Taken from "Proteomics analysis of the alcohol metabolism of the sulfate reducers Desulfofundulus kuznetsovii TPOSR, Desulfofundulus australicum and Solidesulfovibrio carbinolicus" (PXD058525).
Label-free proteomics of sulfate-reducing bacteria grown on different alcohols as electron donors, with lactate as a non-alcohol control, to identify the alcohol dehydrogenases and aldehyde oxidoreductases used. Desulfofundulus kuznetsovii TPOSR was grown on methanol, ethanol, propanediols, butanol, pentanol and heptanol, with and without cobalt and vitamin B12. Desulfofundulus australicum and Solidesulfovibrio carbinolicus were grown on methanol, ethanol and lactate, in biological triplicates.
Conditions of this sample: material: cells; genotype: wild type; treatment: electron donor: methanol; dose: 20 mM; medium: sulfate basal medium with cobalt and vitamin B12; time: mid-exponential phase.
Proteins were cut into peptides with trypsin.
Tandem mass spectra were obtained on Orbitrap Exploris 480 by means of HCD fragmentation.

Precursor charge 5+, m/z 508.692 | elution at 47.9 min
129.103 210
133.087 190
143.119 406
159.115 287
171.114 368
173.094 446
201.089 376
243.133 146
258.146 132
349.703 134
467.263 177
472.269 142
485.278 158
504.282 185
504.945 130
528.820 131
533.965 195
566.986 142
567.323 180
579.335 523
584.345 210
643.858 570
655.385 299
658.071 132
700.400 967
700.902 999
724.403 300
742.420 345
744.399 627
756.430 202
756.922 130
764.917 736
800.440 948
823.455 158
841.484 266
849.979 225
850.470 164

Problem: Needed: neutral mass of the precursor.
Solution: 2538.424 Da, where the mass equals 5 times (m/z − 1.00728).

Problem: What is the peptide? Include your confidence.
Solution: GIDKAVASVVAELETLAKPTRDQK (0.99)

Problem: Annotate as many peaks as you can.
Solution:
129.103	y1-H2O+
143.119	a2+
171.114	b2+
173.094	AE-CO internal
201.089	AE internal
243.133	EL internal
258.146	a3+
467.263	y12+++
472.269	y8++
485.278	b5+
528.820	y9++
533.965	y14+++
566.986	y15+++
567.323	b6-NH3+
579.335	y10++
584.345	b6+
643.858	y11++
655.385	b7+
700.400	y12++
700.902	y12++ isotope
724.403	b8-H2O+
742.420	b8+
744.399	y6+
764.917	y13++
800.440	y14++
823.455	b9-H2O+
841.484	b9+
849.979	y15++

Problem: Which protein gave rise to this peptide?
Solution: Chaperonin GroEL (groL, A0A4V0YRB5, Solidesulfovibrio carbinolicus), residues 119 to 142.